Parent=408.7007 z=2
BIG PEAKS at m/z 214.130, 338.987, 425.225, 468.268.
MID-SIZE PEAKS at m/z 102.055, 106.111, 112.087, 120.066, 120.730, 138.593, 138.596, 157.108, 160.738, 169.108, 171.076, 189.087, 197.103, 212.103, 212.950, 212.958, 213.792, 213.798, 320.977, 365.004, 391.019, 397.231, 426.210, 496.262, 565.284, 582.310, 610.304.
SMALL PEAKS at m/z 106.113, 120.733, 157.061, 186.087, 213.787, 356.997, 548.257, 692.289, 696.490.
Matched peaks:
  120.066 y1+ +T
  214.130 b2+ +RG
  425.225 b4+ +PN
  496.262 b5+ +A
  610.304 b6+ +N
  102.055 y1-H2O+
  189.087 y2-H2O+
  197.103 b2-NH3+
  397.231 a4+
  468.268 a5+
  582.310 a6+
  112.087 immonium R-NH3
Suggested sequence: RGPNANST
Chance of being right: 0.99
PTMs: none
Formula: C31H53N13O13
Calculated monoisotopic mass: 815.3886 Da
Precursor mass error: -2.1 ppm
Intensity explained: 45%
Bonds covered: 5 of 7
Taxon: Drosophila melanogaster

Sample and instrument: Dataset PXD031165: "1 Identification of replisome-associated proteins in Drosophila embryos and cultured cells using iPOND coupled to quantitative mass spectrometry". Species: Drosophila melanogaster. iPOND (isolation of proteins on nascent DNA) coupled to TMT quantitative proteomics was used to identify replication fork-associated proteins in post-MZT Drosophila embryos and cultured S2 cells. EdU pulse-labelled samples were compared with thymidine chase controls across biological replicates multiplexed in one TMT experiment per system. Recorded for this sample: material: whole embryos; time: 3-5 h after egg laying (post-MZT); extract: iPOND streptavidin pull-down of EdU-labelled nascent chromatin; multiplexed conditions: EdU pulse and thymidine chase replicates. Peptides were generated by digestion with trypsin. Precursors were fragmented using HCD.